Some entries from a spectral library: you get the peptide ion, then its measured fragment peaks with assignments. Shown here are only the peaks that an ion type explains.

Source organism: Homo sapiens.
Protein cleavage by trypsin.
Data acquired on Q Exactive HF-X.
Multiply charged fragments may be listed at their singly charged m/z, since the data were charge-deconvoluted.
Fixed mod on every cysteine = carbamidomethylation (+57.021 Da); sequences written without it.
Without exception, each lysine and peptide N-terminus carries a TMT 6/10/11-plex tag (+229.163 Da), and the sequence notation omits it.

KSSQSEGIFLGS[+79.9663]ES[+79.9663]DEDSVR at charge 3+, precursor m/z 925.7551
120.081 <100>[immonium F]  1162.648 <89>[b7]
1275.732 <59>[b8]  1422.801 <38>[b9]
1247.737 <33>[a8]  230.170 <28>[whole tag]
1105.626 <27>[b6]  361.220 <25>[y3]
175.119 <16>[y1]  1077.631 <12>[a6]
605.289 <12>[y5]  976.584 <11>[b5]
889.551 <11>[b4]  1535.885 <10>[b10]
233.165 <9>[int. IF-CO]  1394.805 <8>[a9]
861.557 <7>[a4]  476.247 <6>[y4]
948.588 <6>[a5]  587.429 <5>[b1]
761.492 <4>[b3]  261.160 <4>[int. IF]
789.337 <4>[y7-H3PO4]  1144.636 <3>[b7-H2O]
1134.652 <3>[a7]  1257.719 <3>[b8-H2O]
1404.788 <3>[b9-H2O]  720.317 <3>[y6]
1142.401 <3>[y10-H3PO4]  587.279 <3>[y5-H2O]
274.188 <3>[y2]  674.460 <3>[b2]
Reliability: almost certain, 99%

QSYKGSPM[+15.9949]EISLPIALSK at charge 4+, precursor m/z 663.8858
1109.636 <100>[b6]  1482.767 <95>[b9]
463.308 <93>[y2]  647.429 <75>[y4]
1664.873 <72>[b11-H2O]  1418.770 <69>[b9-CH4SO]
857.566 <66>[y6]  1353.725 <61>[b8]
183.149 <59>[int. LP-CO]  1682.884 <55>[b11]
576.393 <53>[y3]  230.170 <49>[whole tag]
376.276 <48>[y1]  1618.886 <38>[b11-CH4SO]
282.181 <29>[int. PIA]  211.144 <28>[int. LP]
1595.853 <24>[b10]  1289.726 <22>[b8-CH4SO]
1531.853 <22>[b10-CH4SO]  965.583 <19>[b4]
1777.956 <16>[b12-H2O]  1454.774 <16>[a9]
1081.639 <16>[a6]  1795.970 <15>[b12]
760.514 <15>[y5]  1567.859 <12>[a10]
1022.601 <11>[b5]  374.138 <11>[int. PM[+15.9949]E]
1091.625 <10>[b6-H2O]  1464.755 <8>[b9-H2O]
102.055 <7>[immonium E]  358.228 <7>[b1]
1731.971 <6>[b12-CH4SO]  136.076 <5>[immonium Y]
101.071 <5>[immonium Q]  245.096 <5>[int. PM[+15.9949]]
Reliability: almost certain, 98%

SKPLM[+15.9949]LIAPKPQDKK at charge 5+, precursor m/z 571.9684
559.169 <100>[parent-CH4SO^5]  1527.984 <67>[y7]
230.170 <41>[whole tag]  1073.672 <37>[y5]
1599.021 <29>[y8]  674.459 <18>[b2]
733.534 <17>[y2]  1080.719 <17>[b6-CH4SO]
646.466 <16>[a2]  1193.804 <13>[b7-CH4SO]
1264.841 <12>[b8-CH4SO]  884.596 <11>[b4]
1031.631 <10>[b5]  967.633 <10>[b5-CH4SO]
376.276 <10>[y1]  856.602 <9>[a4]
1719.151 <8>[b10-CH4SO]  1712.110 <7>[y9]
1144.716 <7>[b6]  1908.227 <4>[y11-CH4SO]
1257.805 <4>[b7]  2118.361 <4>[y13-CH4SO]
386.260 <4>[b3++]  1328.836 <3>[b8]
Reliability: almost certain, 99%

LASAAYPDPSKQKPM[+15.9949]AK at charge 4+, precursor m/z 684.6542
1654.063 <100>[y9-CH4SO]  230.170 <50>[whole tag]
1718.062 <40>[y9]  1018.541 <25>[b8]
643.399 <25>[b5]  101.071 <19>[immonium Q]
1866.145 <15>[y11-CH4SO]  806.462 <15>[b6]
136.076 <13>[immonium Y]  343.254 <10>[b1]
572.361 <9>[b4]  627.406 <8>[y4-CH4SO]
414.292 <8>[b2]  501.322 <6>[b3]
376.276 <5>[y1]
Reliability: almost certain, 99%